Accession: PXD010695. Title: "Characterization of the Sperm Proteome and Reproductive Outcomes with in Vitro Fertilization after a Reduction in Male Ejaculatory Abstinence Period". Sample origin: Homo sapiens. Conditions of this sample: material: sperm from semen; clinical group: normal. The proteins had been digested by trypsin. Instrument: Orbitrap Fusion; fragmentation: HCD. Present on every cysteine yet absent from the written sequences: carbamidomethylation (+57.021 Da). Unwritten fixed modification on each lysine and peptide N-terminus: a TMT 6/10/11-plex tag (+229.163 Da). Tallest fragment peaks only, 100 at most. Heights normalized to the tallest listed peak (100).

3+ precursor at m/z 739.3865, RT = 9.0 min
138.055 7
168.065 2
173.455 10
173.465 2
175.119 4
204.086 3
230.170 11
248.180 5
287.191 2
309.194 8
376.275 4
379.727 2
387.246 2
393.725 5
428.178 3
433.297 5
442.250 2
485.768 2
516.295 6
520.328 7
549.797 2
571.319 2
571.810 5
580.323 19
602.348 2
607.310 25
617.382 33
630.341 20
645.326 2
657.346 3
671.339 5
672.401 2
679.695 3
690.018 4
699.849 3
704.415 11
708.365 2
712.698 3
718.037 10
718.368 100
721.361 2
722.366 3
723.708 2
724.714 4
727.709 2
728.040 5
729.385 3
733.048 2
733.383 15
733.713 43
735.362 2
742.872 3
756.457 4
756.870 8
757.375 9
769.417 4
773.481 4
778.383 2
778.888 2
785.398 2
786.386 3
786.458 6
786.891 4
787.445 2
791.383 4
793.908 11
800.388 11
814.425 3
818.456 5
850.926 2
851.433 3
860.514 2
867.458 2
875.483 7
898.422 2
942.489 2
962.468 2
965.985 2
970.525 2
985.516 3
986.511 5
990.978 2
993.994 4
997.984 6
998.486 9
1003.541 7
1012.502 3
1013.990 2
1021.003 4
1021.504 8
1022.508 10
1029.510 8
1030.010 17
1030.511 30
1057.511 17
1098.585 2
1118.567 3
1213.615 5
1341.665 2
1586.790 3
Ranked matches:
1. RGTQNPSQDQGNSPSGK - 0.99
PTMs: only the fixed ones; Monoisotopic mass: 2215.1347 Da; Error: +1.3 ppm; Cleavage: one end was not made by the enzyme
Marked peaks:
- intact tag, 230.170
- y4 2+, 309.194
- y1, 376.275
- b5 2+, 393.725
- int. PSQD, 428.178
- y2, 433.297
- b6 2+, 442.250
- b7 2+, 485.768
- y3, 520.328
- b8 2+, 549.797
- b9 2+, 607.310
- y4, 617.382
- b10 2+, 671.339
- b4, 672.401
- b11 2+, 699.849
- y5, 704.415
- precursor-H2O 3+, 733.383
- precursor-NH3 3+, 733.713
- b12 2+, 756.870
- b12 2+ iso1, 757.375
- b5-NH3, 769.417
- b13-H2O 2+, 791.383
- b13 2+, 800.388
- y6, 818.456
- y7, 875.483
- b7, 970.525
- y8-H2O, 985.516
- y8-NH3, 986.511
- y8, 1003.541
- b8, 1098.585
- y9, 1118.567
- b9, 1213.615
- b10, 1341.665